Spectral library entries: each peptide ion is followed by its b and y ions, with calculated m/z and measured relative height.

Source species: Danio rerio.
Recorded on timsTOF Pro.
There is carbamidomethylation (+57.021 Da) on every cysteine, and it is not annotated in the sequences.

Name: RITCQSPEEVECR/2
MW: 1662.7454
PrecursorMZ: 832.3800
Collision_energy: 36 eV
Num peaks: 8
335.1496 772 y2+
563.2606 515 y4+
659.3293 530 b5+
918.3986 394 y7+
972.4567 151 b8+
1101.4994 999 b9+
1293.5198 636 y10+
1329.6104 136 b11+

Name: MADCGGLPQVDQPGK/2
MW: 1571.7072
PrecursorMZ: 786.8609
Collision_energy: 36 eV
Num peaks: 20
301.1870 823 y3+
318.1118 401 b3+
429.2456 382 y4+
478.1425 480 b4+
535.1639 323 b5+
544.2726 568 y5+
592.1854 225 b6+
643.3409 235 y6+
705.2695 999 b7+
771.3995 88 y7+
802.3222 108 b8+
868.4523 705 y8+
930.3808 245 b9+
981.5364 88 y9+
1029.4492 284 b10+
1038.5579 421 y10+
1095.5793 304 y11+
1144.4762 245 b11+
1255.6100 245 y12+
1272.5348 362 b12+

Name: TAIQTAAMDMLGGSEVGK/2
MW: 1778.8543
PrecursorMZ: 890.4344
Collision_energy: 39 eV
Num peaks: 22
204.1343 426 y2+
286.1761 370 b3+
303.2027 721 y3+
414.2347 462 b4+
432.2453 870 y4+
515.2824 999 b5+
519.2773 222 y5+
576.2988 759 y6+
586.3195 185 b6+
633.3203 796 y7+
657.3566 555 b7+
746.4043 721 y8+
788.3971 370 b8+
877.4448 906 y9+
903.4241 444 b9+
992.4717 481 y10+
1034.4645 426 b10+
1123.5122 240 y11+
1147.5486 166 b11+
1194.5493 721 y12+
1265.5864 389 y13+
1366.6342 943 y14+